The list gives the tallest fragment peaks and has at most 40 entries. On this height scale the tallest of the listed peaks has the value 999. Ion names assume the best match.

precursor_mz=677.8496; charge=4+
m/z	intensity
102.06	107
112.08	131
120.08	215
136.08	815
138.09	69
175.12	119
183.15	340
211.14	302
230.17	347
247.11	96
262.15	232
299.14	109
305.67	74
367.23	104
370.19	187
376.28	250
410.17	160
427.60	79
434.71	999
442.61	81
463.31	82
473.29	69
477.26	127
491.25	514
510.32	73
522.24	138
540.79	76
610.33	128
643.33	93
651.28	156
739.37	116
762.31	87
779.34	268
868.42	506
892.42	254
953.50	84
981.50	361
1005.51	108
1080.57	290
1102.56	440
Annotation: 175.12 -> y1, 262.15 -> y2, 522.24 -> y4, 651.28 -> y5, 779.34 -> y6, 892.42 -> y7, 1005.51 -> y8, 1102.56 -> y9, 367.23 -> b1, 610.33 -> b3, 305.67 -> b3(2+), 739.37 -> b4, 370.19 -> b4(2+), 868.42 -> b5, 434.71 -> b5(2+), 981.50 -> b6, 491.25 -> b6(2+), 1080.57 -> b7, 540.79 -> b7(2+), 762.31 -> y6-NH3, 643.33 -> y11-NH3(2+), 953.50 -> a6, 183.15 -> PL-CO internal, 211.14 -> PL internal, 102.06 -> imm E, 136.08 -> imm Y, 230.17 -> whole tag
Peptide candidates: {"[TMT6plex]-HGWEELVYYTVPLIQEMESR": "firm"}
Modifications: a TMT 6/10/11-plex tag on the N-terminus | Chemical formula: C121[13C]4H187N28[15N]O36S | Backbone bonds with an ion: 14 of 19 | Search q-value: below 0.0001 | Protein: Protein NipSnap homolog 2 (Nipsnap2, O55126) | Position in protein: 251-270 | Species: Mus musculus | Neutral mass: 2707.369 Da | Order taken from the database: G2-W3, Y8-V11, M17-E18

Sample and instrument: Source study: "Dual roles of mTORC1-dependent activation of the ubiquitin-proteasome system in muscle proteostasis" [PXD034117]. The sample was obtained from Mus musculus. Experimental condition: material: skeletal muscle. Digestion enzyme: trypsin. The mass spectrometer used for acquisition was Q Exactive HF.